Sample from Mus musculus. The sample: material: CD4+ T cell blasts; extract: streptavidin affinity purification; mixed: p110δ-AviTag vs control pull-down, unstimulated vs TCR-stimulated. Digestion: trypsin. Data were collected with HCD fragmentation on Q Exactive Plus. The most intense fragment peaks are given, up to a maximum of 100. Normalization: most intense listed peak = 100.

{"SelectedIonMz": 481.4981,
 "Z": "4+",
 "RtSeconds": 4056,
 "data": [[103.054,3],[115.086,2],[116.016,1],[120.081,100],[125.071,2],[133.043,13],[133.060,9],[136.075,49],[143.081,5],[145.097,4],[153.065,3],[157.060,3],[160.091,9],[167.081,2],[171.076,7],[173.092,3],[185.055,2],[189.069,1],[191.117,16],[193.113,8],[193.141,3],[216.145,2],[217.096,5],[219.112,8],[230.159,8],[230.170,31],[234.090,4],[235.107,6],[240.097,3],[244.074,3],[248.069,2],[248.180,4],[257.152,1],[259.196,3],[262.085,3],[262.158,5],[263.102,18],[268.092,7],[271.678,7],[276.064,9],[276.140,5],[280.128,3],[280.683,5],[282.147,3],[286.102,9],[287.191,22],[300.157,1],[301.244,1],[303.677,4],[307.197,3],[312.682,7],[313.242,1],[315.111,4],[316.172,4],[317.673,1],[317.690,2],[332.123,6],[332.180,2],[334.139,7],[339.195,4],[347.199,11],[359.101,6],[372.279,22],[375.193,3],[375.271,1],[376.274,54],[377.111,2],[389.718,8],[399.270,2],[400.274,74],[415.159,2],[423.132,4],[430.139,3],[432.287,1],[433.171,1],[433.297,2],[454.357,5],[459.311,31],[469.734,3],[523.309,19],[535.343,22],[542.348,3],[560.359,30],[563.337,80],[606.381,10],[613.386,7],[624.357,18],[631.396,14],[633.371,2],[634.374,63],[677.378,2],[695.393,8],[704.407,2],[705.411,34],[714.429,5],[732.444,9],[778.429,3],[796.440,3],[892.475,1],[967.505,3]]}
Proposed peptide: [TMT6plex]-GLYAAFDC[Carbamidomethyl]TATM[Oxidation]K[TMT6plex] - 0.99
Modified residues: a TMT 6/10/11-plex tag on the N-terminus, carbamidomethylation on C8, oxidation on M12 and a TMT 6/10/11-plex tag on K13
Explained intensity: 83%
Backbone bonds with an ion: 11 of 12
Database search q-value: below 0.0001
Explained peaks: 115.086 = int(AA-CO), 120.081 = Imm-F, 133.043 = Imm-C(cam), 136.075 = Imm-Y, 143.081 = int(AA), 145.097 = int(TA-CO), 173.092 = int(TA), 191.117 = int(AF-CO), 219.112 = int(AF), 230.159 = y2-CH4SO++, 230.170 = cleaved tag, 234.090 = int(C[Carbamidomethyl]T-CO), 235.107 = int(YA), 244.074 = int(C[Carbamidomethyl]T-H2O), 248.069 = int(DC[Carbamidomethyl]-CO), 259.196 = a1, 262.085 = int(C[Carbamidomethyl]T), 262.158 = y2++, 263.102 = int(FD), 276.064 = int(DC[Carbamidomethyl]), 280.683 = y3-CH4SO++, 287.191 = b1, 303.677 = y3-H2O++, 312.682 = y3++, 334.139 = int(AFD), 339.195 = y4-H2O++, 359.101 = int(DC[Carbamidomethyl]T-H2O), 372.279 = a2, 376.274 = y1, 377.111 = int(DC[Carbamidomethyl]T), 389.718 = y5-H2O++, 400.274 = b2, 423.132 = int(FDC[Carbamidomethyl]), 459.311 = y2-CH4SO, 469.734 = y6-H2O++, 523.309 = y2, 535.343 = a3, 560.359 = y3-CH4SO, 563.337 = b3, 606.381 = a4, 624.357 = y3, 631.396 = y4-CH4SO, 634.374 = b4, 677.378 = y4-H2O, 695.393 = y4, 705.411 = b5, 732.444 = y5-CH4SO, 778.429 = y5-H2O, 796.440 = y5, 892.475 = y6-CH4SO, 967.505 = b7